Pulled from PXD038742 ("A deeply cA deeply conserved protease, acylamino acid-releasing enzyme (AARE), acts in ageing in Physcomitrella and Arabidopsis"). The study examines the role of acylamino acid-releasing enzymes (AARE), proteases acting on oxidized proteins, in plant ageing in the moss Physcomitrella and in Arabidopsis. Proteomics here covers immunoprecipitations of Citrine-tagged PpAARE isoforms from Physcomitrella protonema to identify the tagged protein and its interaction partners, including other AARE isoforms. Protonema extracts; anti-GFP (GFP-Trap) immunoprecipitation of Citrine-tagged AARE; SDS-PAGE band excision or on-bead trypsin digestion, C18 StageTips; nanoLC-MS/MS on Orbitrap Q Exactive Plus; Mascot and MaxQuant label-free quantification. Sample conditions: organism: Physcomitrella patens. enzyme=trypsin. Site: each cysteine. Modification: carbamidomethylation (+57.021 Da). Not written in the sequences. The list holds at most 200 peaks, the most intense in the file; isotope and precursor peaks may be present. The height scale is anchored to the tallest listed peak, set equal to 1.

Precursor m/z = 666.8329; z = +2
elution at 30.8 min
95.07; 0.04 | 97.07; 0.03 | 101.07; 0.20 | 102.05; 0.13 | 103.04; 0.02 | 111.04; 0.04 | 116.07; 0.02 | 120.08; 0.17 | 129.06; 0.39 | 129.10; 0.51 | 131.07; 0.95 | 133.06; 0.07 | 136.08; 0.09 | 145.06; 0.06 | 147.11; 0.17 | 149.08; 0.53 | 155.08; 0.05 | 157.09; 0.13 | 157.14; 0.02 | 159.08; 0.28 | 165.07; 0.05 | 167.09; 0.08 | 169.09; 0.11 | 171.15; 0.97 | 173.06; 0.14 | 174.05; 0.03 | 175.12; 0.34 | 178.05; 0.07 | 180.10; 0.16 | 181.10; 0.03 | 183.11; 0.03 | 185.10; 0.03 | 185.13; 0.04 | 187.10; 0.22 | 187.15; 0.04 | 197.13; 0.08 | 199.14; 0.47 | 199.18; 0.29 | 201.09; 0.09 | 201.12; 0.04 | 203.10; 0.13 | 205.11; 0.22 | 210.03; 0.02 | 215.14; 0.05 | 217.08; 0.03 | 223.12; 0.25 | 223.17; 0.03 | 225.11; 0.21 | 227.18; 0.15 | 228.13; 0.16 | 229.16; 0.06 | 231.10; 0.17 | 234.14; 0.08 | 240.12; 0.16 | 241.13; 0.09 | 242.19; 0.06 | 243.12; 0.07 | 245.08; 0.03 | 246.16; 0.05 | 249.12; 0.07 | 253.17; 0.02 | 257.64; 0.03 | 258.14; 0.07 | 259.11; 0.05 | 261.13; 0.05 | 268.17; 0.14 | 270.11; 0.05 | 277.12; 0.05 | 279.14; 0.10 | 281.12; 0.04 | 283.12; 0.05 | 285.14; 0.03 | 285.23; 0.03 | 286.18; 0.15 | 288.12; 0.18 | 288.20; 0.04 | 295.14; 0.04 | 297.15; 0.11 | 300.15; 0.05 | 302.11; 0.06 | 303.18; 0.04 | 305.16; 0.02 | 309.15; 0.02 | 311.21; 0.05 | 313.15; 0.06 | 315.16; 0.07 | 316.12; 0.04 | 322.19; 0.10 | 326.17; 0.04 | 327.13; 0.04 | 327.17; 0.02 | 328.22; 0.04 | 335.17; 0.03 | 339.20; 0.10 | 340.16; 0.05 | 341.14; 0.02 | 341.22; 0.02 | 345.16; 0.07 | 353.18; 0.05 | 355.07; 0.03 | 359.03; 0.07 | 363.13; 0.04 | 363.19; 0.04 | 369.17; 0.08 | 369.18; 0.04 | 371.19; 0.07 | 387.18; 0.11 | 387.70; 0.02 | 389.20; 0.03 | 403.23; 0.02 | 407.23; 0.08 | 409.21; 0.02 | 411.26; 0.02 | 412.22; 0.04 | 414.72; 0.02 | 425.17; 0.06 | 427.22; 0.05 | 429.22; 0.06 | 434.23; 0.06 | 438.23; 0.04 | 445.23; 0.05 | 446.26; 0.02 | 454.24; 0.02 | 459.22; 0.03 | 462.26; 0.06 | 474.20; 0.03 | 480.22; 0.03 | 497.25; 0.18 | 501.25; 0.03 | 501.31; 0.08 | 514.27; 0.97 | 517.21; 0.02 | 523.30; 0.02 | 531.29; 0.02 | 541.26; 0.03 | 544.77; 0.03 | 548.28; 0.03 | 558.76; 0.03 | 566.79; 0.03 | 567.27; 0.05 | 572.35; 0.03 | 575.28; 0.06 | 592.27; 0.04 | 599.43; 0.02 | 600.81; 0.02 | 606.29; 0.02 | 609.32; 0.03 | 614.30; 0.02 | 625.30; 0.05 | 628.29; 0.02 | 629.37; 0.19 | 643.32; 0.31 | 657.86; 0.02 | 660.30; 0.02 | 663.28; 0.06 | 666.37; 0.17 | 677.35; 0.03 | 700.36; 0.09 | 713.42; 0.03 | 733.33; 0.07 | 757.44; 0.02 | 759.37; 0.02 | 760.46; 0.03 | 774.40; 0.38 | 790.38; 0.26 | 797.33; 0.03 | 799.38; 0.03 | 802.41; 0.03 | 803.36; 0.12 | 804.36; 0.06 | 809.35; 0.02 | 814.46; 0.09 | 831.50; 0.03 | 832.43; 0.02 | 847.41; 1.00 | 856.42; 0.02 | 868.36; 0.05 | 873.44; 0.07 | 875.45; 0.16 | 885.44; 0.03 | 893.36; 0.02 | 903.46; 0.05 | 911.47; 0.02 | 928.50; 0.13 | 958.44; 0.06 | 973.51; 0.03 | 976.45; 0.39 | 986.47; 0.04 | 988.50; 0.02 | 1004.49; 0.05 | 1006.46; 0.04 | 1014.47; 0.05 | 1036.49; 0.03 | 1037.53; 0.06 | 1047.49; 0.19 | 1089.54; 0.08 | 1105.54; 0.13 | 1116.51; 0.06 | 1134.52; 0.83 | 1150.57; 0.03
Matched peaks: 175.12 y1+, 303.18 y2+, 514.27 y4+, 643.32 y5+, 790.38 y6+, 847.41 y7+, 976.45 y8+, 1047.49 y9+, 1134.52 y10+, 199.14 b2+, 286.18 b3+, 497.25 y4-NH3+, 625.30 y5-H2O+, 387.18 y6-NH3++, 958.44 y8-H2O+, 480.22 y8-NH3++, 1116.51 y10-H2O+, 558.76 y10-H2O++, 268.17 b3-H2O+, 339.20 b4-H2O+, 171.15 a2+, 258.14 internal VSA, 288.12 internal SAE, 340.16 internal PNQ, 341.14 internal EPN, 102.05 imm. E, 120.08 imm. F
Likeliest peptide: VVSAEGFEPNQR (99%)
Modified residues: none
Theoretical neutral mass: 1331.6470 Da
Matched intensity: 36%
Bonds covered: 9 of 11
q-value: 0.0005
Measured neutral mass: 1331.651 Da
Stretches of unproven order: P9-N10
Likely co-fragmented peptide: LLTETPSQVESK [z=2] - 227.18 b2+, 234.14 y2+, 328.22 b3+, 363.19 y3+, 462.26 y4+, 677.35 y6+, 774.40 y7+, 875.45 y8+, 1004.49 y9+, 1105.54 y10+